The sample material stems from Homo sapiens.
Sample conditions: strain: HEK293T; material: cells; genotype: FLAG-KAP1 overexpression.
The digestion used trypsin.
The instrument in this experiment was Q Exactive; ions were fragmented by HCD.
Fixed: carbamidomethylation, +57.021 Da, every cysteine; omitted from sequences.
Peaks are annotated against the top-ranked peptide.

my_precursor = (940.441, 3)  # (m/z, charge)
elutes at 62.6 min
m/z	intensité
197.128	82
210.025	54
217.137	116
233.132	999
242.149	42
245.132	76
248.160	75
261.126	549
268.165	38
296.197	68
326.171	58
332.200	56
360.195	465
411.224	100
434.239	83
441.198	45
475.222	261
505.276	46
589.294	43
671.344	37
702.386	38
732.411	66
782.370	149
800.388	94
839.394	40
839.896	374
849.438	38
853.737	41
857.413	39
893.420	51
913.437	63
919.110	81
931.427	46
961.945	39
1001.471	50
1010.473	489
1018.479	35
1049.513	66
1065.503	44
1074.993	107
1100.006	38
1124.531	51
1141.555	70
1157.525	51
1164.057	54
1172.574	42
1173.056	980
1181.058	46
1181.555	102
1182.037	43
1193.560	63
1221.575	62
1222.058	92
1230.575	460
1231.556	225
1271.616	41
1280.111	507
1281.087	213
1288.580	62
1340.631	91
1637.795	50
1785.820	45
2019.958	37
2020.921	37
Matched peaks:
248.160,y2 +TK
434.239,y3 +W
505.276,y4 +A
732.411,y6 +LN
1065.503,y8 +W[Dioxidation]D
1193.560,y9 +Q
1340.631,y10 +F
1785.820,y14
893.420,y14 2+
961.945,y15 2+ +H
2019.958,y16 +P
1010.473,y16 2+
1074.993,y17 2+ +E
1124.531,y18 2+ +V
1173.056,y19 2+ +P
1230.575,y20 2+ +D
1280.111,y21 2+ +V
853.737,y21 3+
261.126,b2 +M[Oxidation]I
360.195,b3 +V
475.222,b4 +D
671.344,b6 +PV
800.388,b7 +E
1001.471,y16-H2O 2+
1164.057,y19-H2O 2+
1221.575,y20-H2O 2+
1222.058,y20-NH3 2+
197.128,b2-CH4SO
296.197,b3-CH4SO
411.224,b4-CH4SO
782.370,b7-H2O
233.132,a2
332.200,a3
919.110,precursor-CH4SO 3+
326.171,int. PVE
441.198,int. DPVE
Plausible peptides:
1) M[Oxidation]IVDPVEPHGEMKFQW[Dioxidation]DLNAWTK (prob. 85%)
2) another sequence or form (prob. 15%)
Mods: oxidation on M1 and dioxidation on W16 | Chemical formula: C127H187N31O38S2 | Theoretical neutral mass: 2818.3095 Da | Matched intensity: 76% | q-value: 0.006 | Source protein: Transcription intermediary factor 1-beta (TRIM28, Q13263) | Taxon: Homo sapiens